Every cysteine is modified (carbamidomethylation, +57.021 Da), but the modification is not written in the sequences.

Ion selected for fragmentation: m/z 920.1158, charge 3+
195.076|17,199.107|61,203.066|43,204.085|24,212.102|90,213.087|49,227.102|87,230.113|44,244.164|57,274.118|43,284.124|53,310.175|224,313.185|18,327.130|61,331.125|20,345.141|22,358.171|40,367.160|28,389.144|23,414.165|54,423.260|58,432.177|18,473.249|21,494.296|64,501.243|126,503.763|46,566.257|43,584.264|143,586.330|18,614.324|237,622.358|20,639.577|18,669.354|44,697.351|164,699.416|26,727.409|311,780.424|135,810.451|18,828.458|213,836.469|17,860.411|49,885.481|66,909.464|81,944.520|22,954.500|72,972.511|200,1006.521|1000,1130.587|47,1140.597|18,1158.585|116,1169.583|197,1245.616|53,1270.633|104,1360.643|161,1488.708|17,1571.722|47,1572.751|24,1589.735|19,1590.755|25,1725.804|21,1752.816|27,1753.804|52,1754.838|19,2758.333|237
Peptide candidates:
1) RNTEILTGSWSDQTYPEGTQAIYK (confidence 99%)
Source protein: Complement factor H (CFH, P08603); Protein positions: 28-51; Taxon: Homo sapiens; Measured neutral mass: 2757.326 Da
Identified fragments:
310.175 → y2
423.260 → y3
494.296 → y4
622.358 → y5
780.424 → y7
909.464 → y8
1006.521 → y9
503.763 → y9(2+)
1169.583 → y10
1270.633 → y11
501.243 → b4
614.324 → b5
727.409 → b6
828.458 → b7
885.481 → b8
972.511 → b9
1158.585 → b10
1245.616 → b11
1360.643 → b12
1488.708 → b13
1752.816 → b15
810.451 → b7-18
954.500 → b9-18
473.249 → a4
586.330 → a5
699.416 → a6
944.520 → a9
1130.587 → a10
2758.333 → p
199.107 → internal PE-28
203.066 → internal SD
212.102 → internal QT-18
227.102 → internal PE
230.113 → internal QT
274.118 → internal SW
284.124 → internal PEG
313.185 → internal QAI
327.130 → internal NTE-18
331.125 → internal SDQ
345.141 → internal NTE
358.171 → internal GTQA
389.144 → internal WSD
584.264 → internal PEGTQA

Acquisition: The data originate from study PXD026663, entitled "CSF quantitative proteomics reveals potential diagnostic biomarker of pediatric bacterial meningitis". The analysed material came from Homo sapiens. Label-free proteomics of cerebrospinal fluid from children with bacterial meningitis, viral meningitis and non-infected hospital controls. The aim is to find proteins that distinguish bacterial meningitis from the other groups as diagnostic biomarkers. Sample details: material: cerebrospinal fluid. The digesting enzyme was trypsin. The measurements were made on Q Exactive. The peak lists were processed by MaxQuant, which moves fragments of known charge to their 1+ m/z.